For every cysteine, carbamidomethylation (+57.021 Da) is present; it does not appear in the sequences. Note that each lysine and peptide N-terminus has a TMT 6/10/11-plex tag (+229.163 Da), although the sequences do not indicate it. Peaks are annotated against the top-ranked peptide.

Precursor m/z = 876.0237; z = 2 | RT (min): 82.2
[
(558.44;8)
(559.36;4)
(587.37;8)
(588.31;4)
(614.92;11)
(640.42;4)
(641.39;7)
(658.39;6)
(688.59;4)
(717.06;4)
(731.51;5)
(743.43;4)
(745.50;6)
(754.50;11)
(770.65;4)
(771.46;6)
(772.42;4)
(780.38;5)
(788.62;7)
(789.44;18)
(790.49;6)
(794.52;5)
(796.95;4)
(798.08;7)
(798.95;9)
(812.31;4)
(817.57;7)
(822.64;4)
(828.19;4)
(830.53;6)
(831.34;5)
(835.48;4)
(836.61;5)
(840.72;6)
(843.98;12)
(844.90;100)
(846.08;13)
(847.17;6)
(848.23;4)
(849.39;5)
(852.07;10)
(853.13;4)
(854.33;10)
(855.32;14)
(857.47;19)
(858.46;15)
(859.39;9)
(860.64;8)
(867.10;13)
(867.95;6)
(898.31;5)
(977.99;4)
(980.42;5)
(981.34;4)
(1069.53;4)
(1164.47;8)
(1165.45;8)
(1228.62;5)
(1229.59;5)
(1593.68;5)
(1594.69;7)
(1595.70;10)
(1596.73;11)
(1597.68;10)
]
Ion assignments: 980.42 y9, 587.37 b1 +K, 658.39 b2 +A, 771.46 b3 +I, 558.44 b6^2 +ACL, 1228.62 b7 +L, 614.92 b7^2, 731.51 y7-18, 640.42 b2-18, 641.39 b2-17, 754.50 b3-17, 743.43 a3, 867.10 p-18^2, 588.31 b1+i, 981.34 y9+i, 1229.59 b7+i
Candidates:
* KAIACLLFGGSR [99%]
Modified residues: only the fixed ones
Calculated mass: 1750.0329 Da
Mass error: -0.1 ppm
Intensity explained: 19%
Backbone bonds with an ion: 5 of 11
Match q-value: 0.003

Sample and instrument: The study's record names Homo sapiens and Bos taurus. The sample: strain: MM.1S; material: cells. Proteins were digested with trypsin. Acquisition details: instrument Orbitrap Fusion Lumos, fragmentation CID. Fragment masses are of low resolution, good to about 0.5 m/z.